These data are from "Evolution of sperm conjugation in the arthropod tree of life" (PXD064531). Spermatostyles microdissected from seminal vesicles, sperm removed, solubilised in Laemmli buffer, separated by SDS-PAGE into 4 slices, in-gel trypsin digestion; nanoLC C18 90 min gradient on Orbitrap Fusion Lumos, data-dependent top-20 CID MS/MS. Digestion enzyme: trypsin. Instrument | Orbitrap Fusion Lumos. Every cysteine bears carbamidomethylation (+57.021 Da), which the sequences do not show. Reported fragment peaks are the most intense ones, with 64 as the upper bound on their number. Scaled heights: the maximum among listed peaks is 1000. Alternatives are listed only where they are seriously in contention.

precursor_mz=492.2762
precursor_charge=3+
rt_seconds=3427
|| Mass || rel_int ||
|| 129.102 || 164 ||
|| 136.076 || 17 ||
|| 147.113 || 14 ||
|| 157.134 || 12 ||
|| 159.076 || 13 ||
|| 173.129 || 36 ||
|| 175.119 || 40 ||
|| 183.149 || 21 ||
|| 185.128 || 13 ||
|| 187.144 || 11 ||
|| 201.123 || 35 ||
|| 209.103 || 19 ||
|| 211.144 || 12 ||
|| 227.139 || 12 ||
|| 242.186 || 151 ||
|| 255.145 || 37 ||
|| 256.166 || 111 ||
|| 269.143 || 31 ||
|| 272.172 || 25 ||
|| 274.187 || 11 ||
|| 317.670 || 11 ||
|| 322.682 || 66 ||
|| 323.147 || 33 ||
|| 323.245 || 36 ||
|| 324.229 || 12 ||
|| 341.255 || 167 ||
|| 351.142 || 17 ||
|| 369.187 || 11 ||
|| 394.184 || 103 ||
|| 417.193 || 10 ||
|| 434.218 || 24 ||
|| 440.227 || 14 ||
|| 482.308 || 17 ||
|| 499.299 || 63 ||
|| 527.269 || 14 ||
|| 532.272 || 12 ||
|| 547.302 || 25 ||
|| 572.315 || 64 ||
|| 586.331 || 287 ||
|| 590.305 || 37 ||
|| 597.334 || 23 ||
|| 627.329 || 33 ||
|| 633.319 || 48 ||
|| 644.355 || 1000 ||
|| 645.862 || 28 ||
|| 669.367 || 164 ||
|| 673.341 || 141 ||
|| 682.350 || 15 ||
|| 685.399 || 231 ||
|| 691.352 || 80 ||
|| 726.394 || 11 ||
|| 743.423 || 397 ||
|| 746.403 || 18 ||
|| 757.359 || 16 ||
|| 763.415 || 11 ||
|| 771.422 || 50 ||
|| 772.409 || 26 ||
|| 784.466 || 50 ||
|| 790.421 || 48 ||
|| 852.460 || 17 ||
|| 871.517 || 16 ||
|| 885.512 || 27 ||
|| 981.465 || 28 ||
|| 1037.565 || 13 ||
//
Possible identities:
- AHNAPVTVVSLNPR: 99%
Mods: none
Formula: C64H107N21O19
Precursor error: +1.1 ppm
Explained intensity: 29%
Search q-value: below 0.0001
From protein: Cilia- and flagella-associated protein 44 (g.23961, A0A1B6FQT9)
Residues: 527-540
Measured neutral mass: 1473.807 Da
Order not fixed by the main ion series: A1-H2, P5-V6, L11-N12
Peak identities: 586.331 y5; 685.399 y6; 673.341 b7-H2O; 394.184 b4; 691.352 b7; 499.299 y4; 784.466 y7; 790.421 b8; 175.119 y1; 255.145 y2-NH3; 590.305 b6; 323.147 b3; 885.512 y8; 772.409 b8-H2O; 272.172 y2; 209.103 b2; 369.187 y3-NH3
Looks chimeric with: LKVPIVCR (2+, m/z 492.80): 242.186 b2; 341.255 b3; 434.218 y3; 547.302 y4; 644.355 y5; 743.423 y6; 871.517 y7